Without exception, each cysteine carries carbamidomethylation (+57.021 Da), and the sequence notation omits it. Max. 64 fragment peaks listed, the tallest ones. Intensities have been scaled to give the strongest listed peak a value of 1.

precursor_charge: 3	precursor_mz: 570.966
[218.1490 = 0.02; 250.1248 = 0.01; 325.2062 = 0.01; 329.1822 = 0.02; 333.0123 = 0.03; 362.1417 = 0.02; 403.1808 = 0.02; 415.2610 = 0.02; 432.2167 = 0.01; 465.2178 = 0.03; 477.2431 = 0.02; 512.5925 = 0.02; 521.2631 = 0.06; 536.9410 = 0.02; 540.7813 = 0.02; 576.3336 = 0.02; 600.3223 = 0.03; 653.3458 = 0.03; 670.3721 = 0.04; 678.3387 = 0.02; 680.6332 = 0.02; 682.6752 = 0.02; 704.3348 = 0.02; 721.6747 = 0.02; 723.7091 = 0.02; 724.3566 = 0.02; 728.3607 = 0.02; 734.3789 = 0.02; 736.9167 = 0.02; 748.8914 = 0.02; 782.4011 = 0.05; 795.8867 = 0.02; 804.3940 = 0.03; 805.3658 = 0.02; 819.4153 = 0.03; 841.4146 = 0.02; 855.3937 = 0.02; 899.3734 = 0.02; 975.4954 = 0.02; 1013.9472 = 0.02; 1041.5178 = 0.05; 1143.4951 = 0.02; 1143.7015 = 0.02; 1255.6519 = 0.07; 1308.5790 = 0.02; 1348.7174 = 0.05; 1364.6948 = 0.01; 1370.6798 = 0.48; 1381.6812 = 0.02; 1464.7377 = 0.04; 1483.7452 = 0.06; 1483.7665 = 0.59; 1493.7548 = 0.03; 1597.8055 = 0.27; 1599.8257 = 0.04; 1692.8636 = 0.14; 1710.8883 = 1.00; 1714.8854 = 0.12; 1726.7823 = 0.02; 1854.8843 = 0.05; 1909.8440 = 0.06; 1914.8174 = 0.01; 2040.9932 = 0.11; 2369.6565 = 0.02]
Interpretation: LNIDK[+86.0368]ISEHVEEAK
Assignment confidence: 90%
Mods: hydroxyisobutyrylation on K5 | Molecular formula: C74H123N19O27 | Matched intensity: 64% | Backbone bonds with an ion: 8 of 13 | Source protein: Syntaxin-3 (Stx3, Q64704) | Position in protein: 44-57
Interpreted peaks: {"218.15": "y2", "329.18": "y3-H2O", "521.26": "y9(2+)", "653.35": "b5-NH3", "670.37": "b5", "841.41": "y7", "1041.52": "y9", "1255.65": "y10", "1364.69": "b11", "1370.68": "y11", "1483.77": "y12", "1493.75": "b12", "1597.81": "y13", "1710.89": "precursor"}

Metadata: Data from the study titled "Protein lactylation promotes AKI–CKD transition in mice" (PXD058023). The specimen is from Mus musculus. Sample conditions: material: kidney. The proteins underwent trypsin digestion. Instrument = timsTOF Pro. Peaks come from MaxQuant's processed lists, in which most multiply charged fragments are given as 1+.